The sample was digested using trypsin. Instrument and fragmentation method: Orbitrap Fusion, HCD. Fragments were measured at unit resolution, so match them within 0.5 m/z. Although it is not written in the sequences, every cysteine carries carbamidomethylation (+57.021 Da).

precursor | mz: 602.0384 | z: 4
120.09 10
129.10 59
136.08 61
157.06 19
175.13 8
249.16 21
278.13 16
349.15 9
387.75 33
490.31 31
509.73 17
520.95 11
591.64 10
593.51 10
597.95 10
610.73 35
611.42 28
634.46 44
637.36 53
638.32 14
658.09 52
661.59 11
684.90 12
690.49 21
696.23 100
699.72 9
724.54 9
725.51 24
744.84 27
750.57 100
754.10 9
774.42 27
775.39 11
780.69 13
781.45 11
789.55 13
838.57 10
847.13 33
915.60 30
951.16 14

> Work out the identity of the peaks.
Imm-F	120.09
a1+	129.10
Imm-Y	136.08
b1+	157.06
y1+	175.13
y6++	387.75
y4+	490.31
y8++	509.73
y15+++	610.73
y16+++	634.46
y5+	637.36
y5+ M+1	638.32
y17+++	658.09
y18+++ or b6-NH3+	696.23
y12++	725.51
y19+++	750.57
y6+	774.42
y6+ M+1	775.39
y13++	789.55
y14++	847.13
y15++	915.60
y16++	951.16

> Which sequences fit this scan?
[Carbamyl]-LYNAAHDQGMKDMLHFMIAR, probability 0.85 or something else, probability 0.15